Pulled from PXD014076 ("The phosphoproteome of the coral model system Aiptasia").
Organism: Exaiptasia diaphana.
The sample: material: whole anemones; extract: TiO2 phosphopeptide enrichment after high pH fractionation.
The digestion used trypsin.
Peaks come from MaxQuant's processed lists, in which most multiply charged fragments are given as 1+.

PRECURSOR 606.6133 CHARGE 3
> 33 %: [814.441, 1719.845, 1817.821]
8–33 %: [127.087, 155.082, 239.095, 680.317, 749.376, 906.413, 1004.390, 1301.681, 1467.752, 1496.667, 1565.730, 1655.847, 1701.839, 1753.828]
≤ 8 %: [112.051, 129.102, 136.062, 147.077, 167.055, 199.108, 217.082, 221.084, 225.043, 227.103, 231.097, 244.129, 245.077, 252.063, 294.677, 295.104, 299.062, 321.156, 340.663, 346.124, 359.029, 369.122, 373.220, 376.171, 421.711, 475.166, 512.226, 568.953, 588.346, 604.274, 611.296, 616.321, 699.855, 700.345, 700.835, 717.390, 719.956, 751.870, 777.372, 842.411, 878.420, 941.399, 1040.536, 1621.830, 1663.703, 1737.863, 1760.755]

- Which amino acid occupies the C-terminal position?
  The residue is arginine (R).

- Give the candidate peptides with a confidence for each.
  (-17.03)-QPM(+15.99)RVS(+79.97)PEPESKPTR [99%]

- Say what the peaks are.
  y5^2+ = 294.677, b6-H3PO4^2+ = 340.663, y3 = 373.220, b4 = 512.226, y5 = 588.346, y10^2+ = 604.274, b5 = 611.296, b6-H3PO4 = 680.317, y6 = 717.390, b7-H3PO4 = 777.372, y7 = 814.441, b8-H3PO4 = 906.413, b8 = 1004.390, y9 = 1040.536, precursor = 1817.821

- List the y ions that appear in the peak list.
  y3, y5, y6, y7, y9 and y10.

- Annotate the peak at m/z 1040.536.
  m/z 1040.536 represents y9, namely the last 9 residues (PEPESKPTR), charge 1+.